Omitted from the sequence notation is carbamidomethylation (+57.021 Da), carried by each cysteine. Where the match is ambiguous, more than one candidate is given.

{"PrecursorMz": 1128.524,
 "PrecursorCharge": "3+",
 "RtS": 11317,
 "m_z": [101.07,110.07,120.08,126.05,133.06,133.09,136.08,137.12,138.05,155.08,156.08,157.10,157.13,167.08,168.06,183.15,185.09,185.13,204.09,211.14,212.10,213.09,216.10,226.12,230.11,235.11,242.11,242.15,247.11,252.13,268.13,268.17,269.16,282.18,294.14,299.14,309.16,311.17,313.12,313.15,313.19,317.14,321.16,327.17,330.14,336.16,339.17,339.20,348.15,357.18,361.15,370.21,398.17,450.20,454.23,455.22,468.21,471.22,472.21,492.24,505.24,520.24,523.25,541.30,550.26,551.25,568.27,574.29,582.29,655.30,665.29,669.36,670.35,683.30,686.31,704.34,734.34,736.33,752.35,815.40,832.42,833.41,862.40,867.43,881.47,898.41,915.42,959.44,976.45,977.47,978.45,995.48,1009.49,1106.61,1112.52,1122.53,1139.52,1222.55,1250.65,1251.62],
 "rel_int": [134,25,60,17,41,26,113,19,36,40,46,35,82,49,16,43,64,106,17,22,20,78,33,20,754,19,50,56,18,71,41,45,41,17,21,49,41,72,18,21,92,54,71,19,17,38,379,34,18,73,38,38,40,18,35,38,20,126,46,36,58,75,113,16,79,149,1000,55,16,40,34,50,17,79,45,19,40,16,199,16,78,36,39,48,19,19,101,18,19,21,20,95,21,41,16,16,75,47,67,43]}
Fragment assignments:
imm. Q	101.07
imm. F	120.08
y1	133.06
imm. Y	136.08
int(PG)	155.08
int(PS-CO)	157.10
a2	157.13
int(PS-H2O)	167.08
int(PS)	185.09
b2	185.13
y2-H2O	212.10
y2-NH3	213.09
int(QP)	226.12
y2	230.11
int(AY)	235.11
int(PGS)	242.11
int(LQ)	242.15
int(PPG)	252.13
y3-H2O	299.14
b3	313.19
y3	317.14
int(PAGT)	327.17
int(YPS-H2O)	330.14
int(TAY)	336.16
int(SPPG)	339.17
int(LQP)	339.20
int(YPS)	348.15
int(PSTA)	357.18
int(AYY)	398.17
int(NYTA)	450.20
int(PAGTQ)	455.22
y5	471.22
int(PSTAY)	520.24
int(PSPPGS)	523.25
y6-H2O	550.26
y6-NH3	551.25
y6	568.27
y7	655.30
b7	669.36
int(PSTAYY)	683.30
y8-H2O	734.34
y8	752.35
b8	832.42
y9	915.42
b9-H2O	977.47
b9-NH3	978.45
b9	995.48
precursor-H2O+++	1122.53
Likeliest peptide: ALQPSTAYYPAGTQLFM(+15.99)NYTAYYPSPPGSPN
Certainty: fairly confident, 90%
Also possible: none in contention
Elemental formula: C156H219N35O48S
Theoretical neutral mass: 3382.5492 Da
Share of listed intensity explained: 74%
Bonds covered: 13 of 30
Protein: Epithelial splicing regulatory protein 1 (ESRP1, Q6NXG1)
Precursor neutral mass: 3382.550 Da
Order taken from the database: A1-L2, P4-A7, P10-Y22, P27-G28

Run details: Material from Homo sapiens was analysed. Peptides were fragmented with HCD.